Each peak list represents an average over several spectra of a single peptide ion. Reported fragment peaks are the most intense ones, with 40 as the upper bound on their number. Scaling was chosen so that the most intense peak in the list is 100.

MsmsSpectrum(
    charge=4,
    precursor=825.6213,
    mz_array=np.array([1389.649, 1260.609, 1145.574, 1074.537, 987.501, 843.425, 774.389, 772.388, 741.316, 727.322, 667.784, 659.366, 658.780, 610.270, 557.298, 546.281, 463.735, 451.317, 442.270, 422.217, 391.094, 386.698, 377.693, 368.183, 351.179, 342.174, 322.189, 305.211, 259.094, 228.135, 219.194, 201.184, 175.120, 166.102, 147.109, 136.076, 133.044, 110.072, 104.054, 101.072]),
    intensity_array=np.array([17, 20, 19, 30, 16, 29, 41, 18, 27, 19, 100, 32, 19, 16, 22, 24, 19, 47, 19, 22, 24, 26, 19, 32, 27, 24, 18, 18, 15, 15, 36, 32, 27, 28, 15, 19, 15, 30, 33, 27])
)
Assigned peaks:
ion	m/z
b10++	667.784
y6	774.389
immonium M	104.054
y5	659.366
y9	1074.537
immonium H	110.072
b6	843.425
b11++	741.316
y1	175.120
immonium Q	101.072
b4++	351.179
b5++	386.698
b4-H2O++	342.174
int. C[Carbamidomethyl]DD	391.094
y4	546.281
b6++	422.217
b2	557.298
y11	1260.609
b10-H2O++	658.780
b7-H2O++	463.735
y10	1145.574
b1	442.270
b5-H2O++	377.693
b5	772.388
cleaved tag	305.211
y2	322.189
y12	1389.649
b9++	610.270
y8	987.501
int. VQ	228.135
immonium C(cam)	133.044
Peptide call: [iTRAQ8plex]-HDGSAATC[Carbamidomethyl]DDFVQAMEDASNVDLSHFR
P(correct): 99%
Monoisotopic mass: 3298.4562 Da; Protein: Aminopeptidase N (pepN, P04825); Location: 411-437; Protein's organism: Escherichia coli; Residues whose order the peaks leave open: G3-S4, T7-D9, V12-M15, N20-V21, S24-H25

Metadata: The sample analysed here came from Escherichia coli. The technique used to fragment the peptides was HCD.